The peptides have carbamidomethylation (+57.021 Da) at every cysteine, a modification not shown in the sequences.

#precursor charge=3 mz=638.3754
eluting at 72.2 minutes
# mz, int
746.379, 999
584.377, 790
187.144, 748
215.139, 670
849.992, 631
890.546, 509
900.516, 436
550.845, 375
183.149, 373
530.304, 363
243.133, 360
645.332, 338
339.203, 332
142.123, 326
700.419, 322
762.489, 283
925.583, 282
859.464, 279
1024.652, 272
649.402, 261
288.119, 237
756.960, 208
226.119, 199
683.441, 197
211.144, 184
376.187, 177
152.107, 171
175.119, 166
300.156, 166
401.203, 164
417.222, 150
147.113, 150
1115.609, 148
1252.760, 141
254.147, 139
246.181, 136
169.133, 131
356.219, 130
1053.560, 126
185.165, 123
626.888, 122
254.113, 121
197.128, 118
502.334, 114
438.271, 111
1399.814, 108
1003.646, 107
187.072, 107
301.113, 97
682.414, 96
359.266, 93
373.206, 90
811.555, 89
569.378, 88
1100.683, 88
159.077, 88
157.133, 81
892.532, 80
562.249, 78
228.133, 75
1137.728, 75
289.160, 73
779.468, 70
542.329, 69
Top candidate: LTGEIFDIVNKVPQLVK
Confidence: secure, 99%
Mods: none
Formula: C89H149N21O25
Precursor mass error: +0.5 ppm
Bonds covered: 13 of 16
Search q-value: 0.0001
Protein: Band 7 domain-containing protein (PSYICH_LOCUS507, A0A9P0CGR8)
Location: 396-412
Organism: Psylliodes chrysocephalus
Residues whose order the peaks leave open: G3-E4, N10-K11, P13-Q14
Fragment annotation: y1 147.113, int(TG) 159.077, int(GE) 187.072, a2 187.144, b2-H2O 197.128, b2 215.139, int(PQ) 226.119, int(EI) 243.133, y2 246.181, b3-H2O 254.147, int(TGE) 288.119, int(GEI) 300.156, int(PQL) 339.203, y3 359.266, a4 373.206, int(IFD) 376.187, b4 401.203, int(VPQL) 438.271, y5 584.377, y11++ 626.888, y6 683.441, y12++ 700.419, y13++ 756.960, y15++ 849.992, y16++ 900.516, y8 925.583, y9 1024.652, y10 1137.728, y11 1252.760

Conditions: Species of origin: Psylliodes chrysocephalus. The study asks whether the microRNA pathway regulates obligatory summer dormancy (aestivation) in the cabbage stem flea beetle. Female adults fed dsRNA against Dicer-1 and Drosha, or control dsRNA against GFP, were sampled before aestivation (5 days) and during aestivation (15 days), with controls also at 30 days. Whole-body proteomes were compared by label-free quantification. The proteins were cleaved with trypsin. Peptides were fragmented with HCD and the spectra were recorded on Q Exactive.